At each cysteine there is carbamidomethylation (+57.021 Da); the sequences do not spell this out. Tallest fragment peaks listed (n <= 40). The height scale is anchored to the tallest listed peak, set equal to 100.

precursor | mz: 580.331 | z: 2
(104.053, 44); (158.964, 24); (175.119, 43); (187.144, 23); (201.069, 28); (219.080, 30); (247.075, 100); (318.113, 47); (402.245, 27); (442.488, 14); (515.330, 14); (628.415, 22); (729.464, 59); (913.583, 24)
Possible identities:
  MDALTLLLNR - almost certain
PTMs: none
Formula: C50H90N14O15S
Theoretical neutral mass: 1158.6431 Da
Backbone bonds with an ion: 7 of 9
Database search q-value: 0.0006
Assigned peaks: imm(M) 104.053; y1 175.119; a2 219.080; b2 247.075; b3 318.113; y3 402.245; y4 515.330; y5 628.415; y6 729.464; y8 913.583

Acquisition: For digestion, trypsin was used. Tandem mass spectra were obtained on Q Exactive.